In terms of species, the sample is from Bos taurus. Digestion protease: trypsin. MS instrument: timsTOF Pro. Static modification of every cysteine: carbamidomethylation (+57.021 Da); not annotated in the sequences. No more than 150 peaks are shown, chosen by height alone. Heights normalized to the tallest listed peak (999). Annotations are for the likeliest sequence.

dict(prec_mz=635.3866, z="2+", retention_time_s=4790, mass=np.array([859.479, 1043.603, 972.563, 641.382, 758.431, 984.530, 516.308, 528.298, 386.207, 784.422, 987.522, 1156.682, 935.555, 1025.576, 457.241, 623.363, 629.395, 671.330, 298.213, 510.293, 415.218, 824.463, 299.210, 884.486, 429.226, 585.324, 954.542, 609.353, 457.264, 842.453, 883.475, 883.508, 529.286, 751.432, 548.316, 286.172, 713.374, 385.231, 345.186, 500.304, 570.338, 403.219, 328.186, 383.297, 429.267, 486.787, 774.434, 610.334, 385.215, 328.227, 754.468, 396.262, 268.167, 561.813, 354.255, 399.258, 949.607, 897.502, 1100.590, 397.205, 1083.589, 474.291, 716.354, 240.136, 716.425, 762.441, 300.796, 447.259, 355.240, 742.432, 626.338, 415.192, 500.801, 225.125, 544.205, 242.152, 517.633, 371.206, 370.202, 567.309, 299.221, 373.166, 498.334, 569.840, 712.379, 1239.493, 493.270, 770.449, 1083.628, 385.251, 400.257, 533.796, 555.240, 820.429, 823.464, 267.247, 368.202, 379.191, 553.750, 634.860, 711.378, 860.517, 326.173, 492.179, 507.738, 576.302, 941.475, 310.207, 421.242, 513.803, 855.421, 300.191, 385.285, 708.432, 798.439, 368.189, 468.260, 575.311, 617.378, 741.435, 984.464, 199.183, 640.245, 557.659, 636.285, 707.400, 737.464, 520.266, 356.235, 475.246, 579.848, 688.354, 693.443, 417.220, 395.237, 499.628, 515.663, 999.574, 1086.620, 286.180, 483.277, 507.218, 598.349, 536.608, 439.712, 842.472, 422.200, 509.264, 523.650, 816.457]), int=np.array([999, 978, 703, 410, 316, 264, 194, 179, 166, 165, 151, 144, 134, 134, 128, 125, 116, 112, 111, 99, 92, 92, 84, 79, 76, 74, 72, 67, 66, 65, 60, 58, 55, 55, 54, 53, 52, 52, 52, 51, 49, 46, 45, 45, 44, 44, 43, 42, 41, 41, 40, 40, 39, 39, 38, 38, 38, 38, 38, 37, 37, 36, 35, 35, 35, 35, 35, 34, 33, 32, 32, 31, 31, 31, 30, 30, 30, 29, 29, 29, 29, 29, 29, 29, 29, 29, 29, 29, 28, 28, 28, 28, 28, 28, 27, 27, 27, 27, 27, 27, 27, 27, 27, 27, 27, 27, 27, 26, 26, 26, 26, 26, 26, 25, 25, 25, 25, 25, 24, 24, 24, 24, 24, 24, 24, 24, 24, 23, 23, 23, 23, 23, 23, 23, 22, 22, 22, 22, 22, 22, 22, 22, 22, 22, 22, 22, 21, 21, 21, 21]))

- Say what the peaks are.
  859.479 y7 | 1043.603 y9 | 972.563 y8 | 641.382 b6 | 758.431 y6 | 516.308 y4 | 386.207 y3-NH3 | 1156.682 y10 | 1025.576 y9-H2O | 623.363 b6-H2O | 629.395 y5 | 298.213 b3 | 415.218 int. AITE | 954.542 y8-H2O | 457.264 int. ITEL | 842.453 y7-NH3 | 286.172 int. AIT | 570.338 y10-NH3++ | 403.219 y3 | 486.787 y8++ | 385.215 y3-H2O | 754.468 b7 | 399.258 int. LAIT | 371.206 y6-NH3++ | 569.840 y10-H2O++ | 421.242 y7-H2O++

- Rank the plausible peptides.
  LLAITELLQQK
Confidence: 99%
Further peaks fit a co-eluting peptide: GILYLYYIPR, 2+, precursor 635.86. Ions: 385.251 y3 | 447.259 b4 | 548.316 y4 | 711.378 y5 | 824.463 y6 | 987.522 y7